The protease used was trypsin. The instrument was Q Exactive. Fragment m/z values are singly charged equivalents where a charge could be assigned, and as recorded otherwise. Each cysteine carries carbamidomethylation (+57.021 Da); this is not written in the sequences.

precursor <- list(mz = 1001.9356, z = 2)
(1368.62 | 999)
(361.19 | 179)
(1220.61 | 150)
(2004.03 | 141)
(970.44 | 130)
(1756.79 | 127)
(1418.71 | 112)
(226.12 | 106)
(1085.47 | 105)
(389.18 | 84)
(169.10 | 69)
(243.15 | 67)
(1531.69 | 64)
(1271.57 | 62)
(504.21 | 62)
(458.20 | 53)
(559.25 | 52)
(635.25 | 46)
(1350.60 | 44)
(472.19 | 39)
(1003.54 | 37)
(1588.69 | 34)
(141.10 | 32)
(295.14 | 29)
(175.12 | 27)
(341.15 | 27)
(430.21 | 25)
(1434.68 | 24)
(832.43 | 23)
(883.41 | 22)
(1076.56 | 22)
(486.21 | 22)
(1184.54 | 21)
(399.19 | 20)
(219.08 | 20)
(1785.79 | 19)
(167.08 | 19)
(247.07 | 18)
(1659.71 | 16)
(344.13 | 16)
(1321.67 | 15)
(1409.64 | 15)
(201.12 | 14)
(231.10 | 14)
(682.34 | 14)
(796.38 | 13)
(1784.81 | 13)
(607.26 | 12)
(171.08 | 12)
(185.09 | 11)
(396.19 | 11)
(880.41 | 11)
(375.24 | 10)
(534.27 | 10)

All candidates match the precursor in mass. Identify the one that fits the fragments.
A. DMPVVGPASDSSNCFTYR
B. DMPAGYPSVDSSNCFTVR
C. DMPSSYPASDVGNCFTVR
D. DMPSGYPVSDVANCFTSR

B, which is DMPAGYPSVDSSNCFTVR. Matched b and y ion counts: 5 for A, 17 for B, 8 for C and 5 for D.

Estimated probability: 99%
Assignments:
- internal PA-CO, 141.10
- internal PA, 169.10
- y1, 175.12
- internal TV, 201.12
- a2, 219.08
- internal PAG, 226.12
- b2, 247.07
- b3, 344.13
- y3, 375.24
- internal PAGY, 389.18
- internal PSVD, 399.19
- b5, 472.19
- a6, 607.26
- b6, 635.25
- y5, 682.34
- y6, 796.38
- y7, 883.41
- y8, 970.44
- y9, 1085.47
- y10, 1184.54
- y11, 1271.57
- y12-H2O, 1350.60
- y12, 1368.62
- y13, 1531.69
- y14, 1588.69
- y16, 1756.79